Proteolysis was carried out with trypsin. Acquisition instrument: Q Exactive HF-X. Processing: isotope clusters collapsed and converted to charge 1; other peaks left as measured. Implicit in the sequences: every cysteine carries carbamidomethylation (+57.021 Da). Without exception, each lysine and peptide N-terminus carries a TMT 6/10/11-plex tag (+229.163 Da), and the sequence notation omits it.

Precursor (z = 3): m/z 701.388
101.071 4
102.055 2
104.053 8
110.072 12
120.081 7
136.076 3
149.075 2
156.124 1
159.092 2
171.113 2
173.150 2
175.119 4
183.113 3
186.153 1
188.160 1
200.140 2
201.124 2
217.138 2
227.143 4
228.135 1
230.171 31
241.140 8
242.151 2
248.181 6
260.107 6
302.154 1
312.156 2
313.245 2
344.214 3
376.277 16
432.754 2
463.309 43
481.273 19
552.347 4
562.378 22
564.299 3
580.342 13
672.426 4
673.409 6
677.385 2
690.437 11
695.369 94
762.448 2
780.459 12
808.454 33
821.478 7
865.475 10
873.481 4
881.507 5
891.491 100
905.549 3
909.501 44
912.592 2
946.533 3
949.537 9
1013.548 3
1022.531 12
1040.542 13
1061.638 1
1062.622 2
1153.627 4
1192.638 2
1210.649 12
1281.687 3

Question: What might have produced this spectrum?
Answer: GGHVDLTMLGAMQVSK - 99%

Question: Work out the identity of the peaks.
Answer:
| m/z | ion |
|---|---|
| 376.277 | y1 |
| 463.309 | y2 |
| 562.378 | y3 |
| 690.437 | y4 |
| 821.478 | y5 |
| 949.537 | y7 |
| 1062.622 | y8 |
| 344.214 | b2 |
| 481.273 | b3 |
| 241.140 | b3^2 |
| 580.342 | b4 |
| 695.369 | b5 |
| 808.454 | b6 |
| 909.501 | b7 |
| 1040.542 | b8 |
| 1153.627 | b9 |
| 1210.649 | b10 |
| 1281.687 | b11 |
| 672.426 | y4-H2O |
| 673.409 | y4-NH3 |
| 891.491 | b7-H2O |
| 1022.531 | b8-H2O |
| 1192.638 | b10-H2O |
| 552.347 | a4 |
| 780.459 | a6 |
| 881.507 | a7 |
| 171.113 | int LG |
| 200.140 | int QV-CO |
| 228.135 | int QV |
| 242.151 | int LGA |
| 260.107 | int MQ |
| 302.154 | int MLG |
| 101.071 | immonium Q |
| 104.053 | immonium M |
| 110.072 | immonium H |
| 230.171 | whole tag |